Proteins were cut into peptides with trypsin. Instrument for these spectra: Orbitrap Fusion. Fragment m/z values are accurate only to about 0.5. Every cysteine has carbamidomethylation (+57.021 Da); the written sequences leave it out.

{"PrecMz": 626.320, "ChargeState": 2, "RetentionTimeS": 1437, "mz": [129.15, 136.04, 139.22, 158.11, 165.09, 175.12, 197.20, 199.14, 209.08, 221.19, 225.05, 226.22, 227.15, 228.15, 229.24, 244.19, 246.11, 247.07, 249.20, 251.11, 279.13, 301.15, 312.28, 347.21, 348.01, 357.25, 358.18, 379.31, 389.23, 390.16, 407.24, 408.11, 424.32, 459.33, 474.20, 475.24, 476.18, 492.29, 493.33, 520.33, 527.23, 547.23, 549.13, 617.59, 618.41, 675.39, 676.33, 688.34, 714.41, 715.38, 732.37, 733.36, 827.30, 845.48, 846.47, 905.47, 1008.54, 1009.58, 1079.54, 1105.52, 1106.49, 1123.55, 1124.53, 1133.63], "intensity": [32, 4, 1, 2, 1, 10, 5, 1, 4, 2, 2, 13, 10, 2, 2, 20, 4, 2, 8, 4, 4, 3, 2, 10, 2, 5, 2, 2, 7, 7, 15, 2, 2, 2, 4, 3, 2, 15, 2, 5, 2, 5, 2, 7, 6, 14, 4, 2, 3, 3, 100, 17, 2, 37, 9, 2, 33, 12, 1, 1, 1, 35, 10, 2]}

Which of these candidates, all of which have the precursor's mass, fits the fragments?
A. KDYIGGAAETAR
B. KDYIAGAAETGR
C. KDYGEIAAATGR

Best fit: A

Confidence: near certain
Interpreted peaks: 175.12 [y1], 246.11 [y2], 347.21 [y3], 547.23 [y5], 675.39 [y7], 732.37 [y8], 845.48 [y9], 1008.54 [y10], 1123.55 [y11], 244.19 [b2], 407.24 [b3], 520.33 [b4], 905.47 [b9], 158.11 [y1-NH3], 229.24 [y2-NH3], 714.41 [y8-H2O], 715.38 [y8-NH3], 1105.52 [y11-H2O], 226.22 [b2-H2O], 389.23 [b3-H2O], 492.29 [a4], 136.04 [immonium Y], 408.11 [b3 iso1], 676.33 [y7 iso1], 733.36 [y8 iso1], 846.47 [y9 iso1], 1009.58 [y10 iso1], 1124.53 [y11 iso1]